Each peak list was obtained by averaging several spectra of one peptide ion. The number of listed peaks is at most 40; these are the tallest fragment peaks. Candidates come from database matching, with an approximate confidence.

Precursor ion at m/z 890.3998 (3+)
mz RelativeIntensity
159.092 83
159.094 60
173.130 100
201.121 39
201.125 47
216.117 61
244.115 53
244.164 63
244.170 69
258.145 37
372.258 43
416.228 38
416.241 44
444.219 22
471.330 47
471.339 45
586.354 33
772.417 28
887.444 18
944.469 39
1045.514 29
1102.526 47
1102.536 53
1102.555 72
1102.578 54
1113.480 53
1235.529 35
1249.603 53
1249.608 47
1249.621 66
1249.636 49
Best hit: SLGWGSDDGSEESIFGTGDADDVKPK
Confidence in the match: 99%
Runners-up: none in contention
Theoretical neutral mass: 2668.1776 Da
Cleavages seen: 13 of 25
Residues whose order the peaks leave open: S1-L2, G5-I14, A20-D21, P25-K26
Ions assigned: 159.09 [W immonium]; 173.13 [a2]; 201.13 [b2]; 244.16 [y2]; 258.15 [b3]; 372.26 [y3]; 416.23 [a4]; 444.22 [b4]; 471.33 [y4]; 586.35 [y5]; 772.42 [y7]; 887.44 [y8]; 944.47 [y9]; 1045.51 [y10]; 1102.54 [y11]; 1113.48 [y22^2+]; 1249.61 [y12]

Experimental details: Taxon: Zea mays. Precursors were fragmented using CID.